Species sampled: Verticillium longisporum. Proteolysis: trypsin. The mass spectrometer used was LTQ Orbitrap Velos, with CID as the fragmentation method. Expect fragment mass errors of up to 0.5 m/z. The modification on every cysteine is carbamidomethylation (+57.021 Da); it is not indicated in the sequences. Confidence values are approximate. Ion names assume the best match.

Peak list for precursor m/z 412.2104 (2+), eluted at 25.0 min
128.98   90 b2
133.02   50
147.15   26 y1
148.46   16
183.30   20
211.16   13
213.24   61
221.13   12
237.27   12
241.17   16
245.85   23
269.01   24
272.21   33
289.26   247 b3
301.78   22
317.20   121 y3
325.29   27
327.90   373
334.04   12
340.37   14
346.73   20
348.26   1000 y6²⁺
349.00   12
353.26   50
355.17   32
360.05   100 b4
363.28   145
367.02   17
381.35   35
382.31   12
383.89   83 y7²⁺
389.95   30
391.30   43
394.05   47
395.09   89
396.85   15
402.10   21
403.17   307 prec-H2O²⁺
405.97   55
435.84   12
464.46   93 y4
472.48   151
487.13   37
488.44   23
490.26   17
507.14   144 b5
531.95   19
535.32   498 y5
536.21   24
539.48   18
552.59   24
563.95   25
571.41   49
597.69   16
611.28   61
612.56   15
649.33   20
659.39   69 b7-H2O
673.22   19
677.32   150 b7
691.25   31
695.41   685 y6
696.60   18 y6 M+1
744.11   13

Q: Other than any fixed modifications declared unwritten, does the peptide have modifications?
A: No reportable modification.

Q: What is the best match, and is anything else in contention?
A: GACAFGLK, 99%

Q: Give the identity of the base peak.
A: The identity of the m/z 348.26 peak is y6²⁺: the last 6 residues (CAFGLK), charge 2+.

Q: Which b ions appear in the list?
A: b2, b3, b4, b5 and b7.

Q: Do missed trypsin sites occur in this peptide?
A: Missed sites: 0.